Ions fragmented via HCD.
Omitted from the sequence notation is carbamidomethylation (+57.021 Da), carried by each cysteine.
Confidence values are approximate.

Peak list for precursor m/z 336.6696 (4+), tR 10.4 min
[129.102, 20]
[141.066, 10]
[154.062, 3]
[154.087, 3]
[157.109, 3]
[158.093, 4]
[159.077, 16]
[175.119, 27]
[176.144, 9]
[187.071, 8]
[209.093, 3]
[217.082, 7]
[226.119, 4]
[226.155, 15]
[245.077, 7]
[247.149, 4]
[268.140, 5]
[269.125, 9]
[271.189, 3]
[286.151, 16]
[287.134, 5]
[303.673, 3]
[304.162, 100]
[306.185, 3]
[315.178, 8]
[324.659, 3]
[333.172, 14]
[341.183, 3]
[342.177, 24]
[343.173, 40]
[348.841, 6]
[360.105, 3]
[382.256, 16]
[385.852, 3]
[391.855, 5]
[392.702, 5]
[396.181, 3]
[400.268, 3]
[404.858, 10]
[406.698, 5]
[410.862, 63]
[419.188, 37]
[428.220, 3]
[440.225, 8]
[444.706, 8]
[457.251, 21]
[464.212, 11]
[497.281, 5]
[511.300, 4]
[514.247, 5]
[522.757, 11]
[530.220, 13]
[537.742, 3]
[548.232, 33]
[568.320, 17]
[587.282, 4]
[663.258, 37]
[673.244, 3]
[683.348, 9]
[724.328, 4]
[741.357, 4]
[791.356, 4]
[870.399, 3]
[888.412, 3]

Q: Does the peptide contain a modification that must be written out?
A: No, there is none to report.

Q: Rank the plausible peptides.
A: LGERPKDEDER (prob. 0.99)

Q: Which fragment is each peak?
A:
  175.119 y1
  304.162 y2
  419.188 y3
  548.232 y4
  663.258 y5
  791.356 y6
  396.181 y6^2
  888.412 y7
  444.706 y7^2
  522.757 y8^2
  348.841 y8^3
  587.282 y9^2
  391.855 y9^3
  410.862 y10^3
  157.109 y1-H2O
  158.093 y1-NH3
  286.151 y2-H2O
  287.134 y2-NH3
  530.220 y4-H2O
  870.399 y7-H2O
  514.247 y8-NH3^2
  159.077 int. GE-CO
  187.071 int. GE
  217.082 int. DE-CO
  226.155 int. PK
  245.077 int. DE
  341.183 int. PKD
  343.173 int. GER
  360.105 int. DED
  382.256 int. RPK
  440.225 int. GERP
  497.281 int. RPKD
  511.300 int. ERPK

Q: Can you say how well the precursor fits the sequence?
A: Calc. m/z 336.6692, error +1.2 ppm.

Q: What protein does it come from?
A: La-related protein 7 (LARP7, Q4G0J3), residues 115 to 125.

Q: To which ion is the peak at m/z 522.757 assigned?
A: The identity of the m/z 522.757 peak is y8^2: the last 8 residues (RPKDEDER), charge 2+.